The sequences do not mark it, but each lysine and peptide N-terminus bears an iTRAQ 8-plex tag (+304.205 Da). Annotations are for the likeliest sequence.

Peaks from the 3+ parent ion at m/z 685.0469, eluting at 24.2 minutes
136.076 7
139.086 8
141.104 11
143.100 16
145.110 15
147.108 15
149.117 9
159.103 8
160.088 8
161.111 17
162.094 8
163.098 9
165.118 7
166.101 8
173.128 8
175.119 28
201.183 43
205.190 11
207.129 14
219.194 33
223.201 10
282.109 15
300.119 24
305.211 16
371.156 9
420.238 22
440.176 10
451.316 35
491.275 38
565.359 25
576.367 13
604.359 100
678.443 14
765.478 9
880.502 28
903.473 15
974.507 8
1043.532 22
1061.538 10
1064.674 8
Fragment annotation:
- 451.32: y1 +K
- 565.36: y2 +N
- 678.44: y3 +L
- 765.48: y4 +S
- 420.24: b1 +D
- 491.28: b2 +A
- 604.36: b3 +L
- 903.47: b6 +PSD
- 974.51: b7 +A
- 1061.54: b8 +S
- 1043.53: b8-H2O
- 576.37: a3
- 282.11: int. PSD-H2O
- 300.12: int. PSD
- 371.16: int. PSDA
- 305.21: tag ion
Possible peptides:
1) DALPSDASLNSLNK, probability 99%
PTMs: only the fixed ones | Chemical formula: C74[13C]14H149N23[15N]2O30 | Intensity explained: 52% | Bond coverage: 10 of 13 | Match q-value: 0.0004 | Neutral mass: 2052.119 Da

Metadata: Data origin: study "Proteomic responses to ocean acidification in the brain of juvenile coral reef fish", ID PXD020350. The biological source of the sample is Acanthochromis polyacanthus. Conditions of this sample: material: whole brain; time: juvenile, 5 weeks old; extract: protein, tryptic peptides, SCX fractionated; mixed channels: control and elevated CO2 (short-term, long-term, inter-generational) for sensitive and tolerant parental phenotypes. The proteins were cleaved with trypsin. Source instrument: Q Exactive HF.